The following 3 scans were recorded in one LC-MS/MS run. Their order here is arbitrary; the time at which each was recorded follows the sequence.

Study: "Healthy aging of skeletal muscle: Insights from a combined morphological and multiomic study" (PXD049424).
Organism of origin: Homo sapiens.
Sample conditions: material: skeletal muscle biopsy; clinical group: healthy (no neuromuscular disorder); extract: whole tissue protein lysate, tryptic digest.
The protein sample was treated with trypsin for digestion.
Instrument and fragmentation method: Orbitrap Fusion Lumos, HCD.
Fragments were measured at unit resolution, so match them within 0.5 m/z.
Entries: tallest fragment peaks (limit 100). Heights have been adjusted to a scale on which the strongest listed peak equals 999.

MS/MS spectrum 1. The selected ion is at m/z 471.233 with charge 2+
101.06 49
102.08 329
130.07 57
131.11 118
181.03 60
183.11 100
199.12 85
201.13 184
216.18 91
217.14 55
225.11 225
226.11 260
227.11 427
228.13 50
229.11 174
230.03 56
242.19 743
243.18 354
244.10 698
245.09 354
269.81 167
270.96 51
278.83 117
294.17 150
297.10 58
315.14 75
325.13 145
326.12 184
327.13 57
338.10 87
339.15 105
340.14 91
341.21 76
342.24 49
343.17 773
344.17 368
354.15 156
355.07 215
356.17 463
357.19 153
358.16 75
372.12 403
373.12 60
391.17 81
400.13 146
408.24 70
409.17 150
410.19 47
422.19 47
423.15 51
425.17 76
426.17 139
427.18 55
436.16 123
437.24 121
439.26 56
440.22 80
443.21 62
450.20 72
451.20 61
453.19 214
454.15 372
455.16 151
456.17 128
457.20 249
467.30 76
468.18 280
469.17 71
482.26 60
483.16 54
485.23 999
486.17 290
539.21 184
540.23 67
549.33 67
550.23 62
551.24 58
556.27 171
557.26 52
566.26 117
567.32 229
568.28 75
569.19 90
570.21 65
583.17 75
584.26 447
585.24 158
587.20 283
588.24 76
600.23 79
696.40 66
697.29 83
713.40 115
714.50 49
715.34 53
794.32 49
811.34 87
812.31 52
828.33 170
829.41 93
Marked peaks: 244.10 is y2; 372.12 is y3; 584.26 is y5; 130.07 is y1-NH3; 354.15 is y3-H2O; 566.26 is y5-H2O; 794.32 is y7-H2O; 225.11 is b2-H2O; 102.08 is a1; 373.12 is y3 isotope; 585.24 is y5 isotope
Assignment: EIDPDQPK (prob. 98%)
RT: 72.3 min

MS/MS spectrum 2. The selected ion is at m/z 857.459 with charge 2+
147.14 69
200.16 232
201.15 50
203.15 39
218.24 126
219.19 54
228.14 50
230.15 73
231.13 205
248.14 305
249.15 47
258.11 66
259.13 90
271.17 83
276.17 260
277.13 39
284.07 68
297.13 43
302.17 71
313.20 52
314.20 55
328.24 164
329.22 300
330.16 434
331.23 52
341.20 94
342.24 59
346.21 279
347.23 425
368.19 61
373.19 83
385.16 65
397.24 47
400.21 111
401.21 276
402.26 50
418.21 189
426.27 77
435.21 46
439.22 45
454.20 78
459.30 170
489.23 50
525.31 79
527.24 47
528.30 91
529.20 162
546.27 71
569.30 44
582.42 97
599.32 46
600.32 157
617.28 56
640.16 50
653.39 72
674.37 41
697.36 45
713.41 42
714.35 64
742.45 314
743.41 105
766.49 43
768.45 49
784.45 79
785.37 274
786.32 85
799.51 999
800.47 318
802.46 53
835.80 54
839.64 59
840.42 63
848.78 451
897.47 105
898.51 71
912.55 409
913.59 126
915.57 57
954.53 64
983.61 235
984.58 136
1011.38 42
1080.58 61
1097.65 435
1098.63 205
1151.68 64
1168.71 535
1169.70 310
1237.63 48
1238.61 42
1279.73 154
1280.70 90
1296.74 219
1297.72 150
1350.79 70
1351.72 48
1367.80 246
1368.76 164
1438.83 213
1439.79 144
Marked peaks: 147.14 is y1; 218.24 is y2; 346.21 is y3; 459.30 is y4; 742.45 is y6; 799.51 is y7; 912.55 is y8; 983.61 is y9; 1097.65 is y10; 1168.71 is y11; 1296.74 is y12; 1367.80 is y13; 1438.83 is y14; 276.17 is b2; 347.23 is b3; 418.21 is b4; 546.27 is b5; 617.28 is b6; 802.46 is b8; 915.57 is b9; 1368.76 is b13; 200.16 is y2-H2O; 328.24 is y3-H2O; 1080.58 is y10-NH3; 1151.68 is y11-NH3; 1279.73 is y12-NH3; 258.11 is b2-H2O; 259.13 is b2-NH3; 329.22 is b3-H2O; 330.16 is b3-NH3; 400.21 is b4-H2O; 401.21 is b4-NH3; 528.30 is b5-H2O; 529.20 is b5-NH3; 599.32 is b6-H2O; 600.32 is b6-NH3; 713.41 is b7-H2O; 714.35 is b7-NH3; 784.45 is b8-H2O; 785.37 is b8-NH3; 897.47 is b9-H2O; 954.53 is b10-H2O; 1237.63 is b12-H2O; 248.14 is a2; 848.78 is p-H2O(2+); 402.26 is b4-NH3 isotope; 743.41 is y6 isotope; 786.32 is b8-NH3 isotope; 800.47 is y7 isotope; 913.59 is y8 isotope; 984.58 is y9 isotope; 1098.63 is y10 isotope; 1169.70 is y11 isotope; 1280.70 is y12-NH3 isotope; 1297.72 is y12 isotope; 1439.79 is y14 isotope
Assignment: QFAAQANAIGPWIQAK (prob. 99%)
RT: 59.7 min

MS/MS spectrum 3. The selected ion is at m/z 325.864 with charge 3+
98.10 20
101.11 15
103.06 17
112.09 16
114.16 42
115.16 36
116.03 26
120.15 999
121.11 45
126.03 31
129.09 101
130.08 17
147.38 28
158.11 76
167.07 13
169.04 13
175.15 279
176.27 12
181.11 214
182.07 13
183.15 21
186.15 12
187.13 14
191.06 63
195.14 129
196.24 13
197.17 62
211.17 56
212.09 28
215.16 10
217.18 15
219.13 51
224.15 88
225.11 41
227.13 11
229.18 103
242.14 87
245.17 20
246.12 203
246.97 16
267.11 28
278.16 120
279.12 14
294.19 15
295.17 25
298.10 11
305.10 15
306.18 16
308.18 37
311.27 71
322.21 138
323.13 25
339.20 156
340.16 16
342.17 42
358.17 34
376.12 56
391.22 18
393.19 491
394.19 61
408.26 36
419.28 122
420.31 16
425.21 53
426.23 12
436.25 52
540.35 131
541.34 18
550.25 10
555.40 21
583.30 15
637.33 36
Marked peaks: 175.15 is y1; 246.12 is y2; 393.19 is y3; 540.35 is y4; 637.33 is y5; 242.14 is b2; 339.20 is b3; 436.25 is b4; 158.11 is y1-NH3; 229.18 is y2-NH3; 224.15 is b2-H2O; 322.21 is b3-NH3; 419.28 is b4-NH3; 311.27 is a3; 120.15 is F immonium; 394.19 is y3 isotope; 420.31 is b4-NH3 isotope; 541.34 is y4 isotope
Assignment: KLPPFFAR (prob. 99%)
RT: 36.8 min